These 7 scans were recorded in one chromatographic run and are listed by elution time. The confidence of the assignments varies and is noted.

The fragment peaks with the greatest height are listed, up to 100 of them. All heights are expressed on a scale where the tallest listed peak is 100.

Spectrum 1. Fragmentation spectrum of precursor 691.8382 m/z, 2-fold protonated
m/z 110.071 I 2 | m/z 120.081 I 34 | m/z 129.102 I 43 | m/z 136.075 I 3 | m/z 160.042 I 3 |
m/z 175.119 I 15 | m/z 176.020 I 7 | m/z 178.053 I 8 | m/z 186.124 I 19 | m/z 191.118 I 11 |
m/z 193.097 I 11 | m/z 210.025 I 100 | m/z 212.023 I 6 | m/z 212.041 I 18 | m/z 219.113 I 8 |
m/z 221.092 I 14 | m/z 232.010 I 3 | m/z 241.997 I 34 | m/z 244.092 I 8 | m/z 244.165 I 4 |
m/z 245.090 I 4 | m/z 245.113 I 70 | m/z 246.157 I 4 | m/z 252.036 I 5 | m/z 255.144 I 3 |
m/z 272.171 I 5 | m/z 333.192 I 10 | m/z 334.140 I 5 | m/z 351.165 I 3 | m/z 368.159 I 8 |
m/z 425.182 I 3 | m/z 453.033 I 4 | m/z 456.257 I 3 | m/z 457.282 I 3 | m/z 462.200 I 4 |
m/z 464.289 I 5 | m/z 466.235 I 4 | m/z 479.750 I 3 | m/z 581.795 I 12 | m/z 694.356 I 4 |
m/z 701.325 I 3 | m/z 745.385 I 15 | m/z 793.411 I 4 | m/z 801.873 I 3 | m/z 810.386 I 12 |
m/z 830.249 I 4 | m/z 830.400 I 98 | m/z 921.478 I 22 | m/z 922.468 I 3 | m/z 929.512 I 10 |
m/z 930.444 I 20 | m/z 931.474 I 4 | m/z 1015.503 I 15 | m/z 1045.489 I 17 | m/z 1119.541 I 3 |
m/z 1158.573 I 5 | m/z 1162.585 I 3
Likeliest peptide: GYFGKPEQTAER
Probability: 90%
Mods: none
Monoisotopic mass: 1381.6626 Da
Protein match: AMB antimetabolite synthetase AmbB (ambB, Q9I1H0)
Protein positions: 584-595
Taxon: Pseudomonas aeruginosa
Peak assignments: 120.081 = imm(F), 136.075 = imm(Y), 175.119 = y1, 193.097 = a2, 221.092 = b2, 333.192 = internal FGK, 368.159 = b3, 425.182 = b4, 479.750 = y8^2, 581.795 = y10^2, 830.400 = y7, 1015.503 = y9, 1162.585 = y10

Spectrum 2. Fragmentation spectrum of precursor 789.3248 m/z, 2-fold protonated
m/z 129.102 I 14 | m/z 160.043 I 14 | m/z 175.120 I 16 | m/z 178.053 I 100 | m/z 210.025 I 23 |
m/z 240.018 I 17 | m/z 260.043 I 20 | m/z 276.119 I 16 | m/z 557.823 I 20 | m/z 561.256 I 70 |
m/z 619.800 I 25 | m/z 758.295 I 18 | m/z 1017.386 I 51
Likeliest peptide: DMKDMHMQPSTQE
Probability: 90%
Mods: none
Monoisotopic mass: 1576.6320 Da
Protein match: Cytochrome bo(3) ubiquinol oxidase subunit 2 (cyoA, Q9I427)
Protein positions: 319-331
Taxon: Pseudomonas aeruginosa
Peak assignments: 276.119 = y2, 561.256 = y5, 758.295 = b6, 1017.386 = b8

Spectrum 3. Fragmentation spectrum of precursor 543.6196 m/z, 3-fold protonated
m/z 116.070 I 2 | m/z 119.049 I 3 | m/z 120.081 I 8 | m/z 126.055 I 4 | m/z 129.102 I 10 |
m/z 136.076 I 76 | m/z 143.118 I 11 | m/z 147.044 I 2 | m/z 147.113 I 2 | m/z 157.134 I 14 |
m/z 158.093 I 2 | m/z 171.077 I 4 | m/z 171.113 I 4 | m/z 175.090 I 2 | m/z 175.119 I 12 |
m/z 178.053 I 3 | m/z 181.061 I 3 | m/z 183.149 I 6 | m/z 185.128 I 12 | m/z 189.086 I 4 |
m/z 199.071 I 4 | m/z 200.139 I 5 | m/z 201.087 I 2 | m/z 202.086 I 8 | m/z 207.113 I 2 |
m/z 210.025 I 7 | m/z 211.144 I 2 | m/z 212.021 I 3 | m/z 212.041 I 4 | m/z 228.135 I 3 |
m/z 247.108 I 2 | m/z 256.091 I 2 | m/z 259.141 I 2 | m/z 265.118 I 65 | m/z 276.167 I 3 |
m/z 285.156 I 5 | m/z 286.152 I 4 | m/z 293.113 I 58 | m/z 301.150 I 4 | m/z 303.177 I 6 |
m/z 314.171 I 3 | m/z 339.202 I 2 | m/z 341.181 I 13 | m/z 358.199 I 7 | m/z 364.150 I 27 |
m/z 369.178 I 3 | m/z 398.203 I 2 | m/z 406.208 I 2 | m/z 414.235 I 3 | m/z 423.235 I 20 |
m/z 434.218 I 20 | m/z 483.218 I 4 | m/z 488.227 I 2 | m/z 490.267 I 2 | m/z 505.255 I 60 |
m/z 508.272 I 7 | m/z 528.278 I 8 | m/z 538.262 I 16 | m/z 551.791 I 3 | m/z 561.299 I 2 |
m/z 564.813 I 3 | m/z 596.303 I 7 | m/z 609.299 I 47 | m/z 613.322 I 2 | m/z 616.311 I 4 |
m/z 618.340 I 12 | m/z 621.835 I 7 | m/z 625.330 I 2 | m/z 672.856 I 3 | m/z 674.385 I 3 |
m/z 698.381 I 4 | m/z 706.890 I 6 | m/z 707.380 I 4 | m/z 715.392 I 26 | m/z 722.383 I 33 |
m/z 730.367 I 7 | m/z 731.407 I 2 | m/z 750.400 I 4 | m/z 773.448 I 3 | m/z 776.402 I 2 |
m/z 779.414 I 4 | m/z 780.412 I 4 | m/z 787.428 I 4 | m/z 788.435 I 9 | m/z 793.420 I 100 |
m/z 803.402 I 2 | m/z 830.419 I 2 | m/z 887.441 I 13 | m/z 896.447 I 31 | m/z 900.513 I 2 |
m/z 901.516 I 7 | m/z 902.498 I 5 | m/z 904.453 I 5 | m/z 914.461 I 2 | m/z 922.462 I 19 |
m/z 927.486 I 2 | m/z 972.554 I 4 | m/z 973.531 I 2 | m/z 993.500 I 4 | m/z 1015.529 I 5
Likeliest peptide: ESGINLKGDPLAMQR
Probability: 99%
Mods: none
Monoisotopic mass: 1627.8352 Da
Protein match: Chaperone protein DnaK (dnaK, Q9HV43)
Protein positions: 247-261
Taxon: Pseudomonas aeruginosa
Peak assignments: 158.093 = y1-NH3, 175.119 = y1, 189.086 = a2, 199.071 = b2-H2O, 256.091 = b3-H2O, 285.156 = internal GIN, 286.152 = y2-NH3, 301.150 = internal KGD, 303.177 = y2, 358.199 = y6^2, 369.178 = b4-H2O, 398.203 = internal KGDP, 414.235 = internal LKGD, 434.218 = y3, 483.218 = b5-H2O, 488.227 = y4-NH3, 505.255 = y4, 508.272 = y9^2, 564.813 = y10^2, 596.303 = b6-H2O, 613.322 = y11-NH3^2, 618.340 = y5, 621.835 = y11^2, 698.381 = y13-NH3^2, 706.890 = y13^2, 715.392 = y6, 750.400 = y14^2, 830.419 = y7, 887.441 = y8, 896.447 = b9-H2O, 914.461 = b9, 993.500 = b10-H2O, 1015.529 = y9

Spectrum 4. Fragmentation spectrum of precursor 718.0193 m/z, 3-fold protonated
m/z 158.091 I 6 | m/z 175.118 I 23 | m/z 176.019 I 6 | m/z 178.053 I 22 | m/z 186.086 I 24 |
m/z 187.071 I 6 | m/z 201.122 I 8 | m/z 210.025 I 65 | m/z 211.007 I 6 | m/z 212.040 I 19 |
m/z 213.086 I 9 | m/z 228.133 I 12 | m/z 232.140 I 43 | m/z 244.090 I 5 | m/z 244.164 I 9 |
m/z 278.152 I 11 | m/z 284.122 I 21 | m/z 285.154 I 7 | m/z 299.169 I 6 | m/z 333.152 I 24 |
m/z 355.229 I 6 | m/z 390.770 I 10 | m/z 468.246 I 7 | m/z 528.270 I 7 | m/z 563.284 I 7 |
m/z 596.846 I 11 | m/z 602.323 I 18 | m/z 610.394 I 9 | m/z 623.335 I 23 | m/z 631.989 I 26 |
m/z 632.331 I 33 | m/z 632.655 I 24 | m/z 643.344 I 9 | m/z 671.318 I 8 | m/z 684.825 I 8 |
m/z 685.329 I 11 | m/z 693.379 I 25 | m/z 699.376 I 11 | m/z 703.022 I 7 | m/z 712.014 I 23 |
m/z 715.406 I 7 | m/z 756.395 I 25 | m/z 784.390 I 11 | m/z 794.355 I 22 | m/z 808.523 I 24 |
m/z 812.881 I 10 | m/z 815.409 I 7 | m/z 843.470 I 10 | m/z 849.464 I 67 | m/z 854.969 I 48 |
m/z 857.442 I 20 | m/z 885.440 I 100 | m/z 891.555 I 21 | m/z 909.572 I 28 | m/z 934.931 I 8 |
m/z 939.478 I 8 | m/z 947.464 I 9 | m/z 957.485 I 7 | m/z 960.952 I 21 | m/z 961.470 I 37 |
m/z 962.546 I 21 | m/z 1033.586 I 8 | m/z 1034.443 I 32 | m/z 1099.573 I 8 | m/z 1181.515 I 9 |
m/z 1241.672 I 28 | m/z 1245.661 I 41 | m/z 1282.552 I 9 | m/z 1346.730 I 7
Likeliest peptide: EELRGPTGERNELFYEGR
Probability: 90%
Mods: none
Monoisotopic mass: 2151.0345 Da
Protein match: Bifunctional protein PutA (putA, Q9I5F6)
Protein positions: 686-703
Taxon: Pseudomonas aeruginosa
Peak assignments: 158.091 = y1-NH3, 175.118 = y1, 232.140 = y2, 528.270 = b4, 563.284 = b10^2, 631.989 = y16^3, 671.318 = y5, 684.825 = b12^2, 685.329 = y11^2, 712.014 = prec-H2O^3, 784.390 = y6, 812.881 = y14^2, 947.464 = y16^2, 960.952 = b16^2

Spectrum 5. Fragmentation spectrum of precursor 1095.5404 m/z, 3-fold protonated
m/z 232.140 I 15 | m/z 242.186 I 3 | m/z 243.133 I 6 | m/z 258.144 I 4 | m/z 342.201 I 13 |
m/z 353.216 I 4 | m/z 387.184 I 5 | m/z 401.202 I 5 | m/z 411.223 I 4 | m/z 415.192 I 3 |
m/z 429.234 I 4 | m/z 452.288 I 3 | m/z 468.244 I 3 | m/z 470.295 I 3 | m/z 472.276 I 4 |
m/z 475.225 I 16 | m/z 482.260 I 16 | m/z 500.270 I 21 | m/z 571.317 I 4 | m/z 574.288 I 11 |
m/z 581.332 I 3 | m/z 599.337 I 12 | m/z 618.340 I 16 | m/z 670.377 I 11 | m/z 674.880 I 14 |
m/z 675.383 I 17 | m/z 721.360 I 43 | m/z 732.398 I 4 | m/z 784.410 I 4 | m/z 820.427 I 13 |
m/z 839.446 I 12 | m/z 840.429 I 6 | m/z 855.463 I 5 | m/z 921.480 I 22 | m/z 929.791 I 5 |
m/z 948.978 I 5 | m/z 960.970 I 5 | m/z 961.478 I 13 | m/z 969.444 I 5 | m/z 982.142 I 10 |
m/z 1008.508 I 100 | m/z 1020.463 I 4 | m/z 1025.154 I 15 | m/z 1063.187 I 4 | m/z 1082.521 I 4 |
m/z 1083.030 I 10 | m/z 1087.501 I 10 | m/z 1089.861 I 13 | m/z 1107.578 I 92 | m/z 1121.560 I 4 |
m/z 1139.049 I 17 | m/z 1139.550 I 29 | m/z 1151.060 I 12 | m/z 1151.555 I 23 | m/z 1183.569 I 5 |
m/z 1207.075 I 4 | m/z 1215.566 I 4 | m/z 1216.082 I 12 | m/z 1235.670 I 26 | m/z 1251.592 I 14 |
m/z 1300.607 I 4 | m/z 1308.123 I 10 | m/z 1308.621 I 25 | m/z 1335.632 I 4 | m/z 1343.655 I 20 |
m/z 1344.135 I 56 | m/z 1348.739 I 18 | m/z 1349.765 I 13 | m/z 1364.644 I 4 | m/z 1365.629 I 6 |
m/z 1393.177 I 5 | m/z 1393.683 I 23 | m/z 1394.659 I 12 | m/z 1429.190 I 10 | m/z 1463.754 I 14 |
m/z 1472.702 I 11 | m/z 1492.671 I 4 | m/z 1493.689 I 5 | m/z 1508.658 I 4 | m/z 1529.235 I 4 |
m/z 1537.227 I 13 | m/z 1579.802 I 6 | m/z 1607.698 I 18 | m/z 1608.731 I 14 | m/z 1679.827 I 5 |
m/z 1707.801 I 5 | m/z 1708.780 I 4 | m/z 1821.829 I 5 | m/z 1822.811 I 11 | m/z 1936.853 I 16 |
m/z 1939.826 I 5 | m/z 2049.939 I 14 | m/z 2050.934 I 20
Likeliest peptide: VLESAVANAEHNEGADVDDLKVSTVFVNEGR
Probability: 99%
Mods: none
Monoisotopic mass: 3283.5957 Da
Protein match: Large ribosomal subunit protein uL22 (rplV, Q9HWE0)
Protein positions: 50-80
Taxon: Pseudomonas aeruginosa
Peak assignments: 232.140 = y2, 242.186 = internal LK, 243.133 = internal LE, 258.144 = internal SAV, 342.201 = b3, 387.184 = internal ESAV, 401.202 = internal LESA, 411.223 = b4-H2O, 429.234 = b4, 472.276 = a5, 475.225 = y4, 482.260 = b5-H2O, 500.270 = b5, 574.288 = y5, 581.332 = b6-H2O, 599.337 = b6, 618.340 = y11^2, 670.377 = b7, 674.880 = y12^2, 675.383 = y12^2 isotope, 721.360 = y6, 732.398 = y13^2, 784.410 = b8, 820.427 = y7, 839.446 = y15^2, 855.463 = b9, 921.480 = y8, 960.970 = y18^2, 1008.508 = y9, 1082.521 = y20^2, 1089.861 = prec-NH3^3, 1107.578 = y10, 1121.560 = b11, 1139.049 = b22^2, 1139.550 = b22^2 isotope, 1151.060 = y21^2, 1151.555 = y21^2 isotope, 1207.075 = y22-NH3^2, 1215.566 = y22^2, 1235.670 = y11, 1308.123 = y24^2, 1308.621 = y24^2 isotope, 1343.655 = y25^2, 1348.739 = y12, 1364.644 = b13, 1393.177 = y26^2, 1607.698 = b16, 1821.829 = b18, 1936.853 = b19, 2049.939 = b20, 2050.934 = b20 isotope

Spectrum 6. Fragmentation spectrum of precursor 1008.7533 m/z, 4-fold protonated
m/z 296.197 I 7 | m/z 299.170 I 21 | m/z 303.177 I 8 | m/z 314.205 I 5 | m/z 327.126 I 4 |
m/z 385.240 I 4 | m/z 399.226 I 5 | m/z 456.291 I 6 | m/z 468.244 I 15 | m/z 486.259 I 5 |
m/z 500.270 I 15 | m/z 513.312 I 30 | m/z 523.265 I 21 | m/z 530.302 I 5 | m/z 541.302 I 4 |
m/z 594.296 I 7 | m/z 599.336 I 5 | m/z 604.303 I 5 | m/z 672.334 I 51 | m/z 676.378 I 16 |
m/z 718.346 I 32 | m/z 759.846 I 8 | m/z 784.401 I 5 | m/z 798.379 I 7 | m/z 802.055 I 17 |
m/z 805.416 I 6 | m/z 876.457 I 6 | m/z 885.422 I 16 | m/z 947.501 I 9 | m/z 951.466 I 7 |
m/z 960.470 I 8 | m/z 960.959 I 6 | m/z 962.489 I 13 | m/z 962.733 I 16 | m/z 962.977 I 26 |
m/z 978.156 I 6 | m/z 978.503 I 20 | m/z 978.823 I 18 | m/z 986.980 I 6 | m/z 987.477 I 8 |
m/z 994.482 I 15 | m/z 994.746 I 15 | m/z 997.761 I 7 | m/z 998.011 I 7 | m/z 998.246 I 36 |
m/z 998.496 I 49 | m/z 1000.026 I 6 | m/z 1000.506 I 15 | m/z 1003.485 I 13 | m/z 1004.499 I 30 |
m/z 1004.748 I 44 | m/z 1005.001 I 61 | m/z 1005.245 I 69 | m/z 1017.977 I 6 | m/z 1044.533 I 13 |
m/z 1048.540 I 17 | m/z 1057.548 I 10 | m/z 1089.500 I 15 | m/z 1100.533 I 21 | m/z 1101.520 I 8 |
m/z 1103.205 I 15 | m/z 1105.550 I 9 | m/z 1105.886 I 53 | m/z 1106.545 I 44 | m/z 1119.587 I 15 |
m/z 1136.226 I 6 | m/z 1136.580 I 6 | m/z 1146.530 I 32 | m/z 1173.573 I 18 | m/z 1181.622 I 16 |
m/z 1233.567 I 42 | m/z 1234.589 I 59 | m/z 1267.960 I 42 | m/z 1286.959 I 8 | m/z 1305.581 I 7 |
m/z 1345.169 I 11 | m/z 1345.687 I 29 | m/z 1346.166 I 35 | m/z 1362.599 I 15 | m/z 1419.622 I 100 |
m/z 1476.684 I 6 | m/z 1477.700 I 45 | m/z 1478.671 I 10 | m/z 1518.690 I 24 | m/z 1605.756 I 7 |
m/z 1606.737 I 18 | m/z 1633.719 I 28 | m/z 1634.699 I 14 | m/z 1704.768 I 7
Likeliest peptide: ANAVRDVLVNEYGVEGGRVNAVGYGESRPVADNATAEGR
Probability: 60%
Peak assignments: 604.303 = y6, 672.334 = y13^2, 718.346 = y7, 951.466 = y19-H2O^2, 960.470 = y19^2, 978.156 = b28^3, 1000.026 = b19^2, 1003.485 = y10, 1004.499 = prec-NH3^4, 1004.748 = prec-NH3^4 isotope, 1005.001 = prec-NH3^4 2nd isotope, 1005.245 = prec-NH3^4 3rd isotope, 1048.540 = b20-NH3^2, 1100.533 = y11, 1105.550 = b32^3, 1173.573 = y23^2, 1181.622 = b11, 1345.169 = b26^2

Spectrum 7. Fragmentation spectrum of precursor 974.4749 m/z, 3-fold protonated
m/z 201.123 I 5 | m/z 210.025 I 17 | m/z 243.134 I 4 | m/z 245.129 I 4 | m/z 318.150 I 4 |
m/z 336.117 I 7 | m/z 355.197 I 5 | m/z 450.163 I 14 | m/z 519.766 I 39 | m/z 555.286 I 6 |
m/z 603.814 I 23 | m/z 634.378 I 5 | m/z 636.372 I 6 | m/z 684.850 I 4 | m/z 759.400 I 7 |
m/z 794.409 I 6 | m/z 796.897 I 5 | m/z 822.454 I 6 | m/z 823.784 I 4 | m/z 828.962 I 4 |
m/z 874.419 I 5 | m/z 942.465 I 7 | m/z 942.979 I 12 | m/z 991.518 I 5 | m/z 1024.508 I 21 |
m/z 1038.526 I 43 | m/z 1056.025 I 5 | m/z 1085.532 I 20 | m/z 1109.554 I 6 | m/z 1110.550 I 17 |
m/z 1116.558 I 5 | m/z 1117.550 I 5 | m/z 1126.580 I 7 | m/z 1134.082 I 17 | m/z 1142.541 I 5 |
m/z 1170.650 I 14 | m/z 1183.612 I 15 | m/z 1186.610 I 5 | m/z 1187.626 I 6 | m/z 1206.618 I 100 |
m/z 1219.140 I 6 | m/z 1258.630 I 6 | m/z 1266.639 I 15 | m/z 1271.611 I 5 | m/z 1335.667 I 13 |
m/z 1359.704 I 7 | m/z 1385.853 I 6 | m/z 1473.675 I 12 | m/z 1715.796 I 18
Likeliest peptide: DGYNPEKPLAWSDLEPAPFC(cam)SITSVK
Probability: 90%
Mods: carbamidomethylation on C20
Monoisotopic mass: 2920.3953 Da
Protein match: Chitin-binding protein CbpD (cbpD, Q9I589)
Protein positions: 141-166
Taxon: Pseudomonas aeruginosa
Peak assignments: 201.123 = internal SI, 243.134 = internal LE, 245.129 = internal PF, 336.117 = b3, 355.197 = internal PEK, 450.163 = b4, 519.766 = y9^2, 555.286 = y10^2, 603.814 = y11^2, 634.378 = y6, 636.372 = internal PEKPLA, 794.409 = y7, 1038.526 = y9, 1085.532 = b10, 1109.554 = y10, 1206.618 = y11, 1271.611 = b11, 1335.667 = y12, 1473.675 = b13, 1715.796 = b15

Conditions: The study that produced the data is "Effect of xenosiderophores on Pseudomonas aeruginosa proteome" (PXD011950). Derived from Pseudomonas aeruginosa PAO1. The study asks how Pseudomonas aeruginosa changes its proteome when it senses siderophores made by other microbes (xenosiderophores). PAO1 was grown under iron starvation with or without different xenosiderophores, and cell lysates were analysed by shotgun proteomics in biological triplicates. Conditions of this sample: strain: PAO1; material: cell lysate; medium: iron-starvation medium. Proteolysis was carried out with trypsin. Acquired on Q Exactive.